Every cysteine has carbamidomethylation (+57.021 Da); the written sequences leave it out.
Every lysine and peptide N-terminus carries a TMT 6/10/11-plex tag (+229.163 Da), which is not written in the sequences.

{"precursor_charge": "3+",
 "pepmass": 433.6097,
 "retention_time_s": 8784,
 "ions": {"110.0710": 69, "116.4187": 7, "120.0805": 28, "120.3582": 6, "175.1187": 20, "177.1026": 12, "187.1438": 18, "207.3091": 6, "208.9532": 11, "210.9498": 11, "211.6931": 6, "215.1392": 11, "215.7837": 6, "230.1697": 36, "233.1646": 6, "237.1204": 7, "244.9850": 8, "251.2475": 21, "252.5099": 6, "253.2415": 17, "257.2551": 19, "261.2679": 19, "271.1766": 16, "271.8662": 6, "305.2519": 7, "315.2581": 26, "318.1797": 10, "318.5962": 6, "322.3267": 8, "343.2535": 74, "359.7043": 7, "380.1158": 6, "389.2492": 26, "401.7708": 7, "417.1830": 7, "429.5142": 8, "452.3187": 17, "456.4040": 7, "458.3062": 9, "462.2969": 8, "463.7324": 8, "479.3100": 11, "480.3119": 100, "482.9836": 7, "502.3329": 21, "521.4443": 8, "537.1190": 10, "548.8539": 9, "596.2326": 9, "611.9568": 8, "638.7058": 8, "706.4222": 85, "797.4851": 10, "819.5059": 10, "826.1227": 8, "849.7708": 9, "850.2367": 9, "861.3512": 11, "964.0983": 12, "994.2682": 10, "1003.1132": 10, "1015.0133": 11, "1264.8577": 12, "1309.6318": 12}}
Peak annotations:
480.3119  b(2)
706.4222  y(6)
343.2535  b(1)
110.0710  Imm-H
230.1697  intact tag
120.0805  Imm-F
389.2492  y(3)
315.2581  a(1)
502.3329  y(4)
175.1187  y(1)
187.1438  internal IT-CO
452.3187  a(2)
271.1766  y(2)-NH3
215.1392  internal IT
318.1797  internal LGF
797.4851  b(5)
819.5059  y(7)
462.2969  b(2)-H2O
Interpretation: LHLGFITIR
Estimated confidence: high
Mods: only the fixed ones
Monoisotopic mass: 1297.8073 Da
Explained intensity: 57%
Bond coverage: 6 of 8

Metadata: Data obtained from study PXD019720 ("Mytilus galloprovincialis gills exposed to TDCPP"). The material is from Mytilus galloprovincialis. Digested with trypsin. Source instrument: LTQ Orbitrap Elite.